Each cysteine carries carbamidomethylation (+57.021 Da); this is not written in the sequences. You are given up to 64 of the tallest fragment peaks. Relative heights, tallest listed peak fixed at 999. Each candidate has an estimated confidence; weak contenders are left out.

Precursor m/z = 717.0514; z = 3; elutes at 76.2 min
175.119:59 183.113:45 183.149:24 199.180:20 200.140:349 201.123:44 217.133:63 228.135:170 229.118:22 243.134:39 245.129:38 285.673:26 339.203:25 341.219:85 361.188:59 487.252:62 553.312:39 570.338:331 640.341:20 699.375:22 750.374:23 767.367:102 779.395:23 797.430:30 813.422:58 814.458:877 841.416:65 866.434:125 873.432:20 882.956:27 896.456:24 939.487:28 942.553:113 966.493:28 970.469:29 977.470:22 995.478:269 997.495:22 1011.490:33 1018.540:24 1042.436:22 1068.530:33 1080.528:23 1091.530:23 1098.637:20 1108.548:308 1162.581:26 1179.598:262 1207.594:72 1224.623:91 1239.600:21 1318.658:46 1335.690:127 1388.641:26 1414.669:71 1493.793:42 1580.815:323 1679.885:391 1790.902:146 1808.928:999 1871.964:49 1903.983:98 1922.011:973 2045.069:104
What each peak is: none
Likeliest peptide: not identified

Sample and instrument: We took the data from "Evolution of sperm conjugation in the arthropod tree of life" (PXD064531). The sample: organism: Cuerna striata; material: spermatostyles (pooled from several males); extract: SDS-PAGE gel slice, in-gel tryptic digest; fraction: gel slice 4. Cleavage enzyme: trypsin. MS used: Orbitrap Fusion Lumos.